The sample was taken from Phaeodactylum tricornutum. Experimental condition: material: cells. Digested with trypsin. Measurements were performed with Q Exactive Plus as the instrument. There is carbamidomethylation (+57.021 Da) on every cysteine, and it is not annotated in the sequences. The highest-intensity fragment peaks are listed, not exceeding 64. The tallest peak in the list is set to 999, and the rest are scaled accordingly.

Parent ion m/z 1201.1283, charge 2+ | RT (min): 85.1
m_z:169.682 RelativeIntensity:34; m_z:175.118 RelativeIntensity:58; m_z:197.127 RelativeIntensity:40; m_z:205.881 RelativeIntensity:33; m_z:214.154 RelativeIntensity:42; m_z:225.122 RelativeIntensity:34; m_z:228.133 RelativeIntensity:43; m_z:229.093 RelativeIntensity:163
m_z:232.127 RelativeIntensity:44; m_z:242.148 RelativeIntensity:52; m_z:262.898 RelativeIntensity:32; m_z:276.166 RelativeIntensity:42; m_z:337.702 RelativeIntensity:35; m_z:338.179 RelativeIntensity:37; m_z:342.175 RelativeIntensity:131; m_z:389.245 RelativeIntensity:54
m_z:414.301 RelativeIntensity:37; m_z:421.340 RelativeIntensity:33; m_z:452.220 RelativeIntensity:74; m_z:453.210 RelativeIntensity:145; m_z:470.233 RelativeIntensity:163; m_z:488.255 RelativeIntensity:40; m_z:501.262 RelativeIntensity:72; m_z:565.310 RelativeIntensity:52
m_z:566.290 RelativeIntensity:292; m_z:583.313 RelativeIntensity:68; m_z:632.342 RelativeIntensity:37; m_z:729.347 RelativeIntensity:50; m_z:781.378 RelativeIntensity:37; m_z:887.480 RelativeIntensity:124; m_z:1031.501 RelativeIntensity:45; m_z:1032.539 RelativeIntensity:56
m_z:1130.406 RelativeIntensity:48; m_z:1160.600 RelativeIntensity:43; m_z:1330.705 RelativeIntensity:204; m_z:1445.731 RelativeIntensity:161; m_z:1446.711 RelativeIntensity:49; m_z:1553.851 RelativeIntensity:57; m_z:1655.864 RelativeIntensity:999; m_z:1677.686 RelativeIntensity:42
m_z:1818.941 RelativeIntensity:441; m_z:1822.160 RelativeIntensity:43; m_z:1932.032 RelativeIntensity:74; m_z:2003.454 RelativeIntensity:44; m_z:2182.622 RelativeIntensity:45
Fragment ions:
m/z 175.118: y1 +R
m/z 276.166: y2 +T
m/z 389.245: y3 +L
m/z 1032.539: y8
m/z 1160.600: y9 +Q
m/z 1330.705: y11 +AV
m/z 1445.731: y12 +D
m/z 1655.864: y14 +PI
m/z 1818.941: y15 +Y
m/z 1932.032: y16 +I
m/z 242.148: b2 +QI
m/z 470.233: b4 +NN
m/z 583.313: b5 +I
m/z 225.122: b2-17
m/z 338.179: b3-18
m/z 452.220: b4-18
m/z 453.210: b4-17
m/z 565.310: b5-18
m/z 566.290: b5-17
m/z 729.347: b6-17
m/z 214.154: a2
m/z 228.133: int. IN
m/z 229.093: int. NN
m/z 342.175: int. INN
Top hit: QINNIYPIDAVQQEWSLLTR
Match confidence: 99%
Modified residues: none
Chemical formula: C108H169N29O33
Monoisotopic mass: 2400.2438 Da
Precursor error: -0.7 ppm
Share of listed intensity explained: 78%
Protein's organism: Phaeodactylum tricornutum
Neutral mass: 2400.242 Da
Residues the ladder does not order: Q1-I2, P7-I8, A10-V11, Q13-L17